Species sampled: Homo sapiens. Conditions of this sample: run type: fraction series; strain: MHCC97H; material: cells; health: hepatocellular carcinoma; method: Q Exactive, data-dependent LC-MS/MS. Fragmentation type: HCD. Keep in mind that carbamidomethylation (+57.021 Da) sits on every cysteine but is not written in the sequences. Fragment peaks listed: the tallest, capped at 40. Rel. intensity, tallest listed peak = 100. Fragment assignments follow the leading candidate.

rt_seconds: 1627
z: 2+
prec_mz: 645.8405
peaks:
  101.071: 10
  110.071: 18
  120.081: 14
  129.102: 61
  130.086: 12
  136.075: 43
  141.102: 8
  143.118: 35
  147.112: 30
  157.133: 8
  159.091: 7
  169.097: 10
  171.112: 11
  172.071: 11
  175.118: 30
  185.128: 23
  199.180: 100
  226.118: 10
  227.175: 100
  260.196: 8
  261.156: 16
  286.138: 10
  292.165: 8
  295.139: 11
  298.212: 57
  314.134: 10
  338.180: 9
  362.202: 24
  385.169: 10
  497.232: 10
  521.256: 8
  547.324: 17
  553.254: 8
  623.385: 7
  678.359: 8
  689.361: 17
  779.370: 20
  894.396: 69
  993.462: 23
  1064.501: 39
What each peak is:
y1: 147.112
y2: 261.156
y3: 362.202
y7: 779.370
y8: 894.396
y9: 993.462
y9^2: 497.232
y10: 1064.501
b2: 227.175
b3: 298.212
y1-H2O: 129.102
y1-NH3: 130.086
a2: 199.180
int AV-CO: 143.118
int LA-CO: 157.133
int AV: 171.112
int LA: 185.128
int AVN[Deamidated]: 286.138
Best match: ILAVN[Deamidated]GCSITNK (confident)
Elemental formula: C54H95N15O19S
Monoisotopic mass: 1289.6649 Da
Error: +1.2 ppm
From protein: Membrane-associated guanylate kinase, WW and PDZ domain-containing protein 1 (MAGI1, Q96QZ7)
Order not fixed by the main ion series: G6-I9